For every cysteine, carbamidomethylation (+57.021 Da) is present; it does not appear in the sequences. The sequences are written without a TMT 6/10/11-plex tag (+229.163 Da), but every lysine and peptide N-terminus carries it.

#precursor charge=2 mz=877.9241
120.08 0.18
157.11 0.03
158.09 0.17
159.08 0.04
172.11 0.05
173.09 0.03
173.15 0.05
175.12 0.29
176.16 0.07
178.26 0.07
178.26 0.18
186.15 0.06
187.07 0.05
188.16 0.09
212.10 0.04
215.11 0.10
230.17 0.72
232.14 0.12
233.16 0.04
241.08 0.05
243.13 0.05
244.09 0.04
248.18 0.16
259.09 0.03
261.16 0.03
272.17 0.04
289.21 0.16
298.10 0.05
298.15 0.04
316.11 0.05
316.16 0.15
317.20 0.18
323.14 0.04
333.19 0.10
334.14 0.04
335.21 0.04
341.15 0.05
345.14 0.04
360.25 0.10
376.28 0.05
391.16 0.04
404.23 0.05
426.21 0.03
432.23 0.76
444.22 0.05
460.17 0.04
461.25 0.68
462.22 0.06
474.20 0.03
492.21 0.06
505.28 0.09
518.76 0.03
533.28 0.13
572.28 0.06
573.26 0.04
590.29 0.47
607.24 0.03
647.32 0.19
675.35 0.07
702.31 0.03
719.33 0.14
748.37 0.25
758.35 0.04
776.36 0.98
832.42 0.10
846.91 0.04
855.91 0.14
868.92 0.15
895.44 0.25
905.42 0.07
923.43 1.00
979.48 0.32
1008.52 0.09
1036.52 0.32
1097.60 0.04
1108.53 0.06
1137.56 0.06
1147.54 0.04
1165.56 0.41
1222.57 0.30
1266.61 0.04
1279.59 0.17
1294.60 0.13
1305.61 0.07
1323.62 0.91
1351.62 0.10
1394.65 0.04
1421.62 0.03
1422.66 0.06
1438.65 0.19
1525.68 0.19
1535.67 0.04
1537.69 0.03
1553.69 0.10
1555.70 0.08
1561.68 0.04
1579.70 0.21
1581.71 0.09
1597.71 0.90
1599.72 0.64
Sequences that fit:
- SDTGGEFIEEGATGR	99%
Formula: C70[13C]4H116N19[15N]O29 | Theoretical neutral mass: 1753.8322 Da | Bond coverage: 13 of 14 | Observed mass: 1753.834 Da | Termini: one end was not made by the enzyme | Residues the ladder does not order: none
Marked peaks:
923.43 → b7
776.36 → b6
1323.62 → y13
432.23 → b2
230.17 → tag ion
461.25 → y5
1165.56 → b9
979.48 → y9
1036.52 → b8
1222.57 → y12
175.12 → y1
895.44 → a7
748.37 → a6
1438.65 → y14
647.32 → b5
317.20 → b1
120.08 → imm F
158.09 → y1-17
289.21 → a1
868.92 → prec-18^2+
316.16 → y3-17
719.33 → y7
533.28 → b3
1294.60 → b10
232.14 → y2
832.42 → y8
215.11 → y2-17
1351.62 → b11
333.19 → y3
1008.52 → a8
505.28 → a3
1305.61 → y13-18
905.42 → b7-18
1137.56 → a9
1108.53 → y10
1422.66 → b12
404.23 → y4
241.08 → EE-18 internal
444.22 → y5-17
298.10 → EEG-18 internal
243.13 → IE internal
187.07 → GE internal
316.11 → EEG internal
391.16 → GGEF internal
758.35 → b6-18
334.14 → GEF internal
244.09 → GGE internal
1147.54 → b9-18
345.14 → TGGE internal
233.16 → FI-28 internal
159.08 → TG internal
573.26 → y6-17
1266.61 → a10
173.09 → AT internal
261.16 → FI internal
1421.62 → y14-17
259.09 → EE internal
702.31 → y7-17
157.11 → y1-18

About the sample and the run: Sample from Cricetulus griseus. Recorded for this sample: tmt channels: CHO-K1-IgG cells, CHL-YN-IgG cells, lung tissue (triplicates); fraction: 12. Peptides were produced with trypsin as the protease. Spectra were recorded on Orbitrap Fusion Lumos using HCD fragmentation.